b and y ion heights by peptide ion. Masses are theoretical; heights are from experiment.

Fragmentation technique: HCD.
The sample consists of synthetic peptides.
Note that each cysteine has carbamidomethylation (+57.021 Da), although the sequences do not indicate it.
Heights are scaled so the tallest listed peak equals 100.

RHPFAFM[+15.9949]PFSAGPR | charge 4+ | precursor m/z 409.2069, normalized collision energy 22
m/z=903.4294; intensity=2; ann=b(7) | m/z=756.3940; intensity=7; ann=b(6) |
m/z=731.3835; intensity=6; ann=y(7) | m/z=634.3307; intensity=4; ann=y(6) |
m/z=609.3256; intensity=7; ann=b(5) | m/z=538.2885; intensity=1; ann=b(4) |
m/z=487.2623; intensity=100; ann=y(5) | m/z=452.2184; intensity=100; ann=b(7)++ |
m/z=412.1991; intensity=6; ann=b(10)+++ | m/z=400.2303; intensity=23; ann=y(4) |
m/z=378.7007; intensity=42; ann=b(6)++ | m/z=366.1954; intensity=5; ann=y(7)++ |
m/z=329.1932; intensity=10; ann=y(3) | m/z=317.6690; intensity=1; ann=y(6)++ |
m/z=305.1664; intensity=7; ann=b(5)++ | m/z=301.8147; intensity=37; ann=b(7)+++ |
m/z=294.1673; intensity=11; ann=b(2) | m/z=272.1717; intensity=2; ann=y(2) |
m/z=269.6479; intensity=2; ann=b(4)++ | m/z=244.1348; intensity=1; ann=y(5)++ |
m/z=175.1190; intensity=2; ann=y(1) | m/z=147.5873; intensity=1; ann=b(2)++

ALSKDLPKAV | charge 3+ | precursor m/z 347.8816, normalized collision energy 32
m/z=857.5091; intensity=5; ann=y(8) | m/z=770.4771; intensity=5; ann=y(7) |
m/z=642.3821; intensity=21; ann=y(6) | m/z=527.3552; intensity=14; ann=y(5) |
m/z=515.2824; intensity=21; ann=b(5) | m/z=429.2582; intensity=9; ann=y(8)++ |
m/z=414.2711; intensity=100; ann=y(4) | m/z=400.2554; intensity=3; ann=b(4) |
m/z=385.7422; intensity=9; ann=y(7)++ | m/z=317.2183; intensity=33; ann=y(3) |
m/z=207.6392; intensity=6; ann=y(4)++ | m/z=189.1234; intensity=26; ann=y(2) |
m/z=185.1284; intensity=18; ann=b(2) | m/z=118.0863; intensity=23; ann=y(1)

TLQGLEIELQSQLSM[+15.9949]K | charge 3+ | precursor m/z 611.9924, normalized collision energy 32
m/z=1192.6241; intensity=2; ann=y(10) | m/z=1079.5402; intensity=7; ann=y(9) |
m/z=997.5565; intensity=4; ann=b(9) | m/z=950.4976; intensity=16; ann=y(8) |
m/z=884.4724; intensity=15; ann=b(8) | m/z=837.4135; intensity=27; ann=y(7) |
m/z=755.4298; intensity=17; ann=b(7) | m/z=709.3549; intensity=53; ann=y(6) |
m/z=642.3457; intensity=23; ann=b(6) | m/z=622.3229; intensity=8; ann=y(5) |
m/z=513.3031; intensity=8; ann=b(5) | m/z=494.2643; intensity=21; ann=y(4) |
m/z=475.7524; intensity=3; ann=y(8)++ | m/z=419.2104; intensity=3; ann=y(7)++ |
m/z=400.2191; intensity=30; ann=b(4) | m/z=381.1802; intensity=27; ann=y(3) |
m/z=343.1976; intensity=10; ann=b(3) | m/z=294.1482; intensity=9; ann=y(2) |
m/z=215.1390; intensity=27; ann=b(2) | m/z=147.1128; intensity=100; ann=y(1)